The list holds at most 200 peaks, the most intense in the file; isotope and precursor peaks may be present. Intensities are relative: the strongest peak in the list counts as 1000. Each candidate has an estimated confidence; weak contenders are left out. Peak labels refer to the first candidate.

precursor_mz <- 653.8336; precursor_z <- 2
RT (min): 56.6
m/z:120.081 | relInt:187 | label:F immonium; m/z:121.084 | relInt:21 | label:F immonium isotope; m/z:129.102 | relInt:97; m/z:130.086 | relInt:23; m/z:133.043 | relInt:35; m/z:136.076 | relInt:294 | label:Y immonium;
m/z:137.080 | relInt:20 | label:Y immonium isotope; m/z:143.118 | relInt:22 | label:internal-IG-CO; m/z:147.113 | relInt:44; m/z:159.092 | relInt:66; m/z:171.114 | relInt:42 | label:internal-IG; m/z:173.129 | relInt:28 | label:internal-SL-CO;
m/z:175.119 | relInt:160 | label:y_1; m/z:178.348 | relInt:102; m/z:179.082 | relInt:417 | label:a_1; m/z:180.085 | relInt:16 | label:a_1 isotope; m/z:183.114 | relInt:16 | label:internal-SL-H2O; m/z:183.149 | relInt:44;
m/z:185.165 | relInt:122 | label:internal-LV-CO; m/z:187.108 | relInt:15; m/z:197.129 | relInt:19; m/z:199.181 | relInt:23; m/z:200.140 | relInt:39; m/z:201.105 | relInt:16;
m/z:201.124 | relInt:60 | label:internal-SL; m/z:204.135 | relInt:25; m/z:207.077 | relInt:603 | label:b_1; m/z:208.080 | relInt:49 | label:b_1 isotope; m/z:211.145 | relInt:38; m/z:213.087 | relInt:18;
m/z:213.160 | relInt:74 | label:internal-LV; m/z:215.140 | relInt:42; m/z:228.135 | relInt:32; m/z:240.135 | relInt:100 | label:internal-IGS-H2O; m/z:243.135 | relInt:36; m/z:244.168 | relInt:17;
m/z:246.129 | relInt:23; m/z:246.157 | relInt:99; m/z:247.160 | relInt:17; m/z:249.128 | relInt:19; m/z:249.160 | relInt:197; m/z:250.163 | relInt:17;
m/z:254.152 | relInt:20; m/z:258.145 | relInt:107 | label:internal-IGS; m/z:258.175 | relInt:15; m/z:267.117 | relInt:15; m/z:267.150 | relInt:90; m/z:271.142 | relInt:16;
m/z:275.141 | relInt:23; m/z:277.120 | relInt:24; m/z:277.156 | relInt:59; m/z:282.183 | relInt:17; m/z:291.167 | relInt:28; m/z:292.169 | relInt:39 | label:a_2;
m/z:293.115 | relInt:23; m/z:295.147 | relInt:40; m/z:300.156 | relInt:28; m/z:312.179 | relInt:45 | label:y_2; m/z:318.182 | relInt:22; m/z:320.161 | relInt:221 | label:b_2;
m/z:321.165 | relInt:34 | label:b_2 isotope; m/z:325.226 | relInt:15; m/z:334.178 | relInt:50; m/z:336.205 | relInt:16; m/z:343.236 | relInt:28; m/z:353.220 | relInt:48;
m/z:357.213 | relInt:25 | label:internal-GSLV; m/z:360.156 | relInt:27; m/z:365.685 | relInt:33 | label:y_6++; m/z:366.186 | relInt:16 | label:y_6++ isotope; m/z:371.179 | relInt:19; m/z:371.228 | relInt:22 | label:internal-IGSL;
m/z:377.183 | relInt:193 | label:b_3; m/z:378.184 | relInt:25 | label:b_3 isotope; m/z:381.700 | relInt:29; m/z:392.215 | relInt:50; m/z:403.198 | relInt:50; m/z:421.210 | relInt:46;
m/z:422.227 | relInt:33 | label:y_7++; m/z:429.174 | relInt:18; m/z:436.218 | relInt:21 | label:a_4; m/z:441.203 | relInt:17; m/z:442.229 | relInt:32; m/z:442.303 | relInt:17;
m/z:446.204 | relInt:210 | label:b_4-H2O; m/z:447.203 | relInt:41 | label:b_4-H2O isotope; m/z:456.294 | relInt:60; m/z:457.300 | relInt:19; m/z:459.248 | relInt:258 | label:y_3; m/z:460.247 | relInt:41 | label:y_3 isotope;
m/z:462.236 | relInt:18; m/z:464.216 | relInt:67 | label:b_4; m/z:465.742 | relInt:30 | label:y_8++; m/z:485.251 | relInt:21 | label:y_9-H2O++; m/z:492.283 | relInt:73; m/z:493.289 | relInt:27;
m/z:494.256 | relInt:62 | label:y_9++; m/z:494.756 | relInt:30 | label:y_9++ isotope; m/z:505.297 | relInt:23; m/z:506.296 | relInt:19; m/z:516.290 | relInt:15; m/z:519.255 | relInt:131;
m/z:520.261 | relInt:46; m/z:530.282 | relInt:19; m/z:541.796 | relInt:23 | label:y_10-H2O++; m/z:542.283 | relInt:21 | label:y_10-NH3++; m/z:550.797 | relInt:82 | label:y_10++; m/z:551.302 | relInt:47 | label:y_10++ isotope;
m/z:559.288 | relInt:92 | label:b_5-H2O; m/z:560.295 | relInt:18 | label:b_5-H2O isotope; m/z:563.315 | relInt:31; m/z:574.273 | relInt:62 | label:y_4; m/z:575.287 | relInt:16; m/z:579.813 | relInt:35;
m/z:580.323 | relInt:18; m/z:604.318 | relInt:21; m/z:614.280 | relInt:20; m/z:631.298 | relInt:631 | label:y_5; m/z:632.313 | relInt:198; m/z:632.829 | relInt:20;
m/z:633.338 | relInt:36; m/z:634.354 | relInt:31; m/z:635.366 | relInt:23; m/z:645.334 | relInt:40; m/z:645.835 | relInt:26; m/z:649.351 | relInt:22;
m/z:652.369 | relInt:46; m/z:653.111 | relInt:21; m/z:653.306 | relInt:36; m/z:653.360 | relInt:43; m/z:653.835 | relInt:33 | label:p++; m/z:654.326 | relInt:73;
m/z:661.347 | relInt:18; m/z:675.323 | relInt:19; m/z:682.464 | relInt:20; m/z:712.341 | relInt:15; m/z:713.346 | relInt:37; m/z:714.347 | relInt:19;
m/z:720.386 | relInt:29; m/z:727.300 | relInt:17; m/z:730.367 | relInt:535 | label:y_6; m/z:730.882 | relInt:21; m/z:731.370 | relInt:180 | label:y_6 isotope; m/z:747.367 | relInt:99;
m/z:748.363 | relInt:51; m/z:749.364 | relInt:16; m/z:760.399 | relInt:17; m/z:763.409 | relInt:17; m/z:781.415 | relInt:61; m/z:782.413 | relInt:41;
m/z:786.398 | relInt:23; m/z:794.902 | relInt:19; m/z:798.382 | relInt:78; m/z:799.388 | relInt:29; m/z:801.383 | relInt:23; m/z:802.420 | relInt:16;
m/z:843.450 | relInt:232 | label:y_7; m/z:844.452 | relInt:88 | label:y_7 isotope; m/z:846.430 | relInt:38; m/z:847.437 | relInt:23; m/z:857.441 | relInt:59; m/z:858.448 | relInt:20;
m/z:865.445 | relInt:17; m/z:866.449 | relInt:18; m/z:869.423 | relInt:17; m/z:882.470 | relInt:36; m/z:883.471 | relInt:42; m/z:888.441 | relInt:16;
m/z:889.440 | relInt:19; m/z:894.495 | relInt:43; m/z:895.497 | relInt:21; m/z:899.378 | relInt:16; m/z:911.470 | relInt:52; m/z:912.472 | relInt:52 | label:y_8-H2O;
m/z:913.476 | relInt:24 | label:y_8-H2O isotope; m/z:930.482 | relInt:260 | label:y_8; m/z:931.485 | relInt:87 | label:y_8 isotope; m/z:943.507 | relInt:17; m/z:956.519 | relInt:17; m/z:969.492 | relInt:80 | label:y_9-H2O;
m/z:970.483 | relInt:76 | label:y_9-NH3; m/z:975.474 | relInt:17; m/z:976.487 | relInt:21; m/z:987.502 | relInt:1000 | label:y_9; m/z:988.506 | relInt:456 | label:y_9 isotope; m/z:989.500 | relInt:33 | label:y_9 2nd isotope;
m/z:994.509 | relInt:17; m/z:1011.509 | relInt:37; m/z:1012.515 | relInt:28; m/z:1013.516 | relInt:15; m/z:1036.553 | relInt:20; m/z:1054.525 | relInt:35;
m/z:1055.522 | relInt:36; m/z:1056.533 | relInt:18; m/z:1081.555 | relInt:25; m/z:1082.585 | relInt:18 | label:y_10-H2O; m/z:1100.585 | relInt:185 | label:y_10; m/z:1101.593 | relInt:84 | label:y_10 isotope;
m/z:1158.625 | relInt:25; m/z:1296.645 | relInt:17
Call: (+43.01)-YIGSLVGDFHR
Certainty: 85%
Next best: none found
Modified residues: carbamylation on the N-terminus; Matched intensity: 64%; Cleavages seen: 10 of 10; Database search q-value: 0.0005; Residues the ladder does not order: none

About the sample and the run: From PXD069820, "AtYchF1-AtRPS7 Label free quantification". The biological source of the sample is Arabidopsis thaliana. Sample details: material: whole seedlings; time: 11 days old. Cleaved with trypsin. Instrument: Orbitrap Fusion Lumos, HCD.